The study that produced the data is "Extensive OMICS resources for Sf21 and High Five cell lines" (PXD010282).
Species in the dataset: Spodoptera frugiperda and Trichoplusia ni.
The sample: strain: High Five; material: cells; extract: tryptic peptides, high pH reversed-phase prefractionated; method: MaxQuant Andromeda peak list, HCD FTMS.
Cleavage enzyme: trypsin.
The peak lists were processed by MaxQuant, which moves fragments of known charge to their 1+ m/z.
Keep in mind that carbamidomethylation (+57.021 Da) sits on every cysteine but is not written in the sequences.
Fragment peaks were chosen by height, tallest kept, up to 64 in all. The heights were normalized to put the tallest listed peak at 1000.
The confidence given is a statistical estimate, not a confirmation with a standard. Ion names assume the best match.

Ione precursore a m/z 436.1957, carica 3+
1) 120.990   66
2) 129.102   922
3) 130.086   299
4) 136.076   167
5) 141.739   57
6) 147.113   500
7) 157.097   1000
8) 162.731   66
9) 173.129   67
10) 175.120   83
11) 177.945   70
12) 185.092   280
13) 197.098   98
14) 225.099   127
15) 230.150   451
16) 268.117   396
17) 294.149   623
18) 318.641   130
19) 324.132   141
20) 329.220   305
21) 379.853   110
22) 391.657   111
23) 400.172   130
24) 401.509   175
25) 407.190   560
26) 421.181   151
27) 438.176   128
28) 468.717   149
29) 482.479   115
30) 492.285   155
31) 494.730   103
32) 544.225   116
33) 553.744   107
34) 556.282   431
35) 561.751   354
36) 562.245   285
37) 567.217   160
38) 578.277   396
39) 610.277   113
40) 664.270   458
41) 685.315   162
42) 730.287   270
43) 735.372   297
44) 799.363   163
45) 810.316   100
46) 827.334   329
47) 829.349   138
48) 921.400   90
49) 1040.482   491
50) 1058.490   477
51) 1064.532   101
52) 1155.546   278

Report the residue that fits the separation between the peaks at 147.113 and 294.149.
The gap equals 147.036 and corresponds to methionine (M) with oxidation, which has a residue mass of 147.035.

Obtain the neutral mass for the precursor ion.
1305.565 Da, which is the difference m/z − 1.00728 multiplied by 3.

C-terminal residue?
Lysine, symbol K.

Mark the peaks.
y1 +K at 147.11, y2 +M[Oxidation] at 294.15, y4 +YV at 556.28, y6 +NE at 799.36, y7²⁺ +H at 468.72, y9²⁺ +AD at 561.75, y10²⁺ +P at 610.28, y10³⁺ at 407.19, b2 +SP at 185.09, y1-H2O at 129.10, y1-NH3 at 130.09, y2-CH4SO at 230.15, y3-CH4SO at 329.22, y4-CH4SO at 492.29, y6-CH4SO at 735.37, y9-CH4SO at 1058.49, y10-CH4SO at 1155.55, y10-CH4SO²⁺ at 578.28, a2 at 157.10, int. ADH at 324.13, int. PADH at 421.18, int. ADHN at 438.18, int. PADHNE at 664.27, Y immonium at 136.08

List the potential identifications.
SPADHNEYVM[Oxidation]K (prob. 99%)